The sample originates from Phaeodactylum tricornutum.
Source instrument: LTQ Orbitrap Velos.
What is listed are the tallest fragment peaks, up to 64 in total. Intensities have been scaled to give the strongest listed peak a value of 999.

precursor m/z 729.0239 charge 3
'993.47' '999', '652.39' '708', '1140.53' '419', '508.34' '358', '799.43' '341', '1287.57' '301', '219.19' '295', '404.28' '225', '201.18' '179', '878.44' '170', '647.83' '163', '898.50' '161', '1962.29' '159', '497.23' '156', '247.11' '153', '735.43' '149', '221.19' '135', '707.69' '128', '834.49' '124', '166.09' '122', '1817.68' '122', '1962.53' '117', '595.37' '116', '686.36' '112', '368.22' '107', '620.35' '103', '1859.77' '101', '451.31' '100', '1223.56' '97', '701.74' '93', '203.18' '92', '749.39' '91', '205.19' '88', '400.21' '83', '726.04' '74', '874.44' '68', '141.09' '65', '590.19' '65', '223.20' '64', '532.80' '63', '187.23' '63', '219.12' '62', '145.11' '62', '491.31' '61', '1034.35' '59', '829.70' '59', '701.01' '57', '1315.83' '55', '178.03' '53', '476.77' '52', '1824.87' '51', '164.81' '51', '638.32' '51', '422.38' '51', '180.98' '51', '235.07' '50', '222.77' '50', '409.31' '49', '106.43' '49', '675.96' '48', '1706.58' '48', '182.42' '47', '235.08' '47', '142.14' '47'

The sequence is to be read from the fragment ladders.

At charge 3+, a precursor m/z of 729.0239 gives a neutral mass of 2184.050 Da.

y ladder from the C-terminus, baseline water + proton = 19.018:
y1 451.31: +432.29 = K(+304.21)
y2 508.34: +57.03 = G
y3 595.37: +87.03 = S
y4 652.39: +57.02 = G
y5 799.43: +147.04 = M(+15.99)
y6 898.50: +99.07 = V
The gap from the last y ion to the whole peptide (MH+) is 1286.56, which corresponds to residues not identified by this step

b ions read from the N-terminal end; the starting point is a proton (1.007):
b1 404.28: +403.27 = V with the terminal +304.21
b2 491.31: +87.03 = S
b3 620.35: +129.04 = E
b4 749.39: +129.04 = E
b5 878.44: +129.05 = E
b6 993.47: +115.03 = D
b7 1140.53: +147.06 = F
b8 1287.57: +147.04 = M(+15.99)

The matched peptide reads (+304.21)-VSEEEDFM(+15.99)VM(+15.99)GSGK(+304.21) and has a calculated mass of 2184.054 Da.

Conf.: 99%
Ions assigned: internal M(+15.99)V-CO 219.12; internal M(+15.99)V 247.11; y5-CH4SO++ 368.22; y5++ 400.21; b1+ 404.28; y1+ 451.31; b2+ 491.31; y2+ 508.34; y3+ 595.37; b3+ 620.35; y4+ 652.39; p-CH4SO+++ 707.69; y5-CH4SO+ 735.43; b4+ 749.39; y5+ 799.43; y6-CH4SO+ 834.49; b5+ 878.44; y6+ 898.50; b6+ 993.47; b7+ 1140.53; b8-CH4SO+ 1223.56; b8+ 1287.57